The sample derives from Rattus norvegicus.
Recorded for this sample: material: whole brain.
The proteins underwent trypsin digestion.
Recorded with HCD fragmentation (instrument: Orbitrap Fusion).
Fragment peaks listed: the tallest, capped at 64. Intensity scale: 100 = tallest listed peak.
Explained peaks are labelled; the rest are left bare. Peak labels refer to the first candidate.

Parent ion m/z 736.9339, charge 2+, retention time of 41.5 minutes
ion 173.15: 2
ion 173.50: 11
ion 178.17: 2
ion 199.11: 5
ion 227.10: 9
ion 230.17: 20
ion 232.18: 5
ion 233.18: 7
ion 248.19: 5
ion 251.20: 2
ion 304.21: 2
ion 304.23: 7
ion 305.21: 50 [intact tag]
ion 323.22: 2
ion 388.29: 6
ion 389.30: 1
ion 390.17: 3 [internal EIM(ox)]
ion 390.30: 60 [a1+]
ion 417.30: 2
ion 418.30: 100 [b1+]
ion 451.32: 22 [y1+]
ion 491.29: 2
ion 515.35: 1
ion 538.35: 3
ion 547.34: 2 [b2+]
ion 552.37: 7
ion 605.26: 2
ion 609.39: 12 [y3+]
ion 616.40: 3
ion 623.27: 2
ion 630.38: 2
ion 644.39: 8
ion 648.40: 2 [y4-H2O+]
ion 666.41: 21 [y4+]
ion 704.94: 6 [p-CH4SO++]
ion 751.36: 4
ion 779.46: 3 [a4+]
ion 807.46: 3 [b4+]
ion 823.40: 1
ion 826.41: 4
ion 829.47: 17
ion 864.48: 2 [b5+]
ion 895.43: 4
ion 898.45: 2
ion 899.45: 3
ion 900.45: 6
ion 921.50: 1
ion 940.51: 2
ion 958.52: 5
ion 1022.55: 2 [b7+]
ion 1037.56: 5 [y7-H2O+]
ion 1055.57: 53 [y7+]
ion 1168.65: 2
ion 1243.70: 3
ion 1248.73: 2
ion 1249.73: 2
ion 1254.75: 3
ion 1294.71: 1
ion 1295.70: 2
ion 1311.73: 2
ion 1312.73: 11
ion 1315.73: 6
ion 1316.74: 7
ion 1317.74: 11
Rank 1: (tmtpro)-IEIM(ox)GSAK(tmtpro) - high, 90%
Modifications: a TMTpro tag on the N-terminus, oxidation on M4 and a TMTpro tag on K8; Intensity explained: 61%; Backbone bonds with an ion: 5 of 7; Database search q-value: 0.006